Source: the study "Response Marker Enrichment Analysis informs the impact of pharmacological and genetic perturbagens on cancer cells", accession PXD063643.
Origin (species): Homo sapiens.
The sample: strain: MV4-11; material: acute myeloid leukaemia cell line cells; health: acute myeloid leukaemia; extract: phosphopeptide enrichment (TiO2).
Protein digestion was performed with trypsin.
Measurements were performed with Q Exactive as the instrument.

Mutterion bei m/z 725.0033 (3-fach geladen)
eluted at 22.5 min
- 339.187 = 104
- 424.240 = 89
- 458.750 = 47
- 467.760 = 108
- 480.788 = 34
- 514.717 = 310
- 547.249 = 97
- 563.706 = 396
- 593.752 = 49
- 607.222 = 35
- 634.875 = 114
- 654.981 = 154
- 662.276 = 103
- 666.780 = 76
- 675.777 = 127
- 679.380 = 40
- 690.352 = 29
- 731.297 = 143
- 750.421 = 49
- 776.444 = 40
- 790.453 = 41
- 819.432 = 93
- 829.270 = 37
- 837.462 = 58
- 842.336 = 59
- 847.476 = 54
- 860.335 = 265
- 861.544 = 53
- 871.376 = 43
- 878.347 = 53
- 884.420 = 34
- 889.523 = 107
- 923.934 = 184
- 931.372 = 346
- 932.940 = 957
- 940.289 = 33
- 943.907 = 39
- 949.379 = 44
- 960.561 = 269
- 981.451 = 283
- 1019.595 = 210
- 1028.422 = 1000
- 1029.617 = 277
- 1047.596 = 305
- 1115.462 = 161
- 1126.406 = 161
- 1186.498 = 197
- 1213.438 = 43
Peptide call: LPPRQPTVASPAES(+79.97)DEENR
P(correct): 0.99
PTMs: phosphorylation on S14 | Molecular formula: C87H142N27O36P | Error: +1.5 ppm | Explained intensity: 71% | Backbone bonds with an ion: 7 of 18 | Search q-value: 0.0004 | From protein: DNA-binding protein SATB1 (SATB1, Q01826) | Residues the ladder does not order: L1-T7, P11-E13, E16-R19
Ion assignments: 480.788 (b9++); 514.717 (y9-H3PO4++); 547.249 (y4); 563.706 (y9++); 593.752 (y11-H3PO4++); 607.222 (y10++); 662.276 (y5); 731.297 (y6-H3PO4); 790.453 (b7); 829.270 (y6); 860.335 (y7-H3PO4); 884.420 (y16-H3PO4++); 889.523 (b8); 931.372 (y8-H3PO4); 932.940 (y17-H3PO4++); 940.289 (y7-H2O); 960.561 (b9); 1019.595 (a10); 1028.422 (y9-H3PO4); 1047.596 (b10); 1115.462 (y10-H3PO4); 1126.406 (y9); 1186.498 (y11-H3PO4); 1213.438 (y10)